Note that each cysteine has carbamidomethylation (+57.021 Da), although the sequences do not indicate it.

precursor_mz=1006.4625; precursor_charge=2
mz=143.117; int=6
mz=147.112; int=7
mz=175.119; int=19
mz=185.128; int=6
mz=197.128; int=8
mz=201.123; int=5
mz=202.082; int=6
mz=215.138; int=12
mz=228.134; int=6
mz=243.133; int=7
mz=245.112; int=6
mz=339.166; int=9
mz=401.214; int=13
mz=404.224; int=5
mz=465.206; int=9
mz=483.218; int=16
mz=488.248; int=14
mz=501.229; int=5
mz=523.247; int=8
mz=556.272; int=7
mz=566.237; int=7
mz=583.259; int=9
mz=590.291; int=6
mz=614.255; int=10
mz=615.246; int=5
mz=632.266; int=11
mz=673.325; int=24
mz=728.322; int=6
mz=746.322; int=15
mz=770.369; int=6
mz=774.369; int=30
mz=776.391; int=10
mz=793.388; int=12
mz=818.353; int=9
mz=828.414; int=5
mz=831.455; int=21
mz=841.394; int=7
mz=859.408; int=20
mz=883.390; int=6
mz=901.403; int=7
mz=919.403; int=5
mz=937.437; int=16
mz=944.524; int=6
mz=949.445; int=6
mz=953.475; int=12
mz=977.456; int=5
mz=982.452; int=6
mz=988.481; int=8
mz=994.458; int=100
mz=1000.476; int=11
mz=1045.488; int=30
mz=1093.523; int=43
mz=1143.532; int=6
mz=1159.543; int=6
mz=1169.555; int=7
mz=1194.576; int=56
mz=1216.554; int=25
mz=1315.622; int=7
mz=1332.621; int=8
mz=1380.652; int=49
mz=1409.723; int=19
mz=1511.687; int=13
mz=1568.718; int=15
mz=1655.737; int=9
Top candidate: EINAGM[Oxidation]WTVGYTGQSPER
Probability correct: 99%
Mods: oxidation on M6
Share of listed intensity explained: 53%
Cleavages seen: 12 of 17
Neutral mass: 2010.910 Da
Residues whose order the peaks leave open: E1-I2, A4-M6, G13-Q14, P16-E17
Ions assigned:
mz=143.117; int=6; ion=none
mz=147.112; int=7; ion=none
mz=175.119; int=19; ion=y1
mz=185.128; int=6; ion=none
mz=197.128; int=8; ion=none
mz=201.123; int=5; ion=TV internal
mz=202.082; int=6; ion=none
mz=215.138; int=12; ion=a2
mz=228.134; int=6; ion=IN internal
mz=243.133; int=7; ion=b2
mz=245.112; int=6; ion=none
mz=339.166; int=9; ion=b3-18
mz=401.214; int=13; ion=y3
mz=404.224; int=5; ion=none
mz=465.206; int=9; ion=none
mz=483.218; int=16; ion=none
mz=488.248; int=14; ion=y4
mz=501.229; int=5; ion=none
mz=523.247; int=8; ion=none
mz=556.272; int=7; ion=none
mz=566.237; int=7; ion=none
mz=583.259; int=9; ion=none
mz=590.291; int=6; ion=none
mz=614.255; int=10; ion=b6-18
mz=615.246; int=5; ion=b6-17
mz=632.266; int=11; ion=b6
mz=673.325; int=24; ion=y6
mz=728.322; int=6; ion=none
mz=746.322; int=15; ion=none
mz=770.369; int=6; ion=none
mz=774.369; int=30; ion=y7
mz=776.391; int=10; ion=none
mz=793.388; int=12; ion=none
mz=818.353; int=9; ion=b7
mz=828.414; int=5; ion=none
mz=831.455; int=21; ion=none
mz=841.394; int=7; ion=none
mz=859.408; int=20; ion=none
mz=883.390; int=6; ion=none
mz=901.403; int=7; ion=none
mz=919.403; int=5; ion=b8
mz=937.437; int=16; ion=y8
mz=944.524; int=6; ion=none
mz=949.445; int=6; ion=none
mz=953.475; int=12; ion=none
mz=977.456; int=5; ion=none
mz=982.452; int=6; ion=none
mz=988.481; int=8; ion=none
mz=994.458; int=100; ion=y9
mz=1000.476; int=11; ion=none
mz=1045.488; int=30; ion=none
mz=1093.523; int=43; ion=y10
mz=1143.532; int=6; ion=none
mz=1159.543; int=6; ion=none
mz=1169.555; int=7; ion=none
mz=1194.576; int=56; ion=y11
mz=1216.554; int=25; ion=none
mz=1315.622; int=7; ion=none
mz=1332.621; int=8; ion=b13-64
mz=1380.652; int=49; ion=y12
mz=1409.723; int=19; ion=none
mz=1511.687; int=13; ion=none
mz=1568.718; int=15; ion=none
mz=1655.737; int=9; ion=y15

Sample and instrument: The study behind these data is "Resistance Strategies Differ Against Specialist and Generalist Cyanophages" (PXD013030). Experimental condition: organism: Synechococcus; treatment: cyanophage infection. Enzymatic digestion was performed using trypsin. Precursors were fragmented using HCD; instrument: Q Exactive.